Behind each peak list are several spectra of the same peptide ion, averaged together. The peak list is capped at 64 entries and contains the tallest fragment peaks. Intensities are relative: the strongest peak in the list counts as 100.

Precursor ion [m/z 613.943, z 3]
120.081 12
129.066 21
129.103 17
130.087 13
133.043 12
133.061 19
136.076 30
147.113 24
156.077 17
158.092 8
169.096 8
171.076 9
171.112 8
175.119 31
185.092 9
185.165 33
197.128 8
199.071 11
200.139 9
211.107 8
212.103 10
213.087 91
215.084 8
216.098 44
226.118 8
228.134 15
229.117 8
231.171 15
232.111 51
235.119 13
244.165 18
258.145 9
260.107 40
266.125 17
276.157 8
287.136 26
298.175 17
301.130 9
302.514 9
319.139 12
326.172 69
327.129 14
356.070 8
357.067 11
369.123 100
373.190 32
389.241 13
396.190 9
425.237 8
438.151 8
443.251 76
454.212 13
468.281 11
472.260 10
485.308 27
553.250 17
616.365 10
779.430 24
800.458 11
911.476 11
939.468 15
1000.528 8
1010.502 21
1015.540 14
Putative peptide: C[Carbamidomethyl]VIVPNDQMETPHYH
How sure: 0.90
Modified residues: carbamidomethylation on C1
Formula: C79H118N22O25S2
Residues whose order the peaks leave open: C1-V2, P5-T11, P12-H13
Interpreted peaks: 133.04 -> a1, 136.08 -> Imm-Y, 156.08 -> y1, 232.11 -> a2, 260.11 -> b2, 301.13 -> y2-H2O, 319.14 -> y2, 373.19 -> b3, 472.26 -> b4, 553.25 -> y4

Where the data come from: The sample is from Escherichia coli. The spectra were recorded with HCD fragmentation.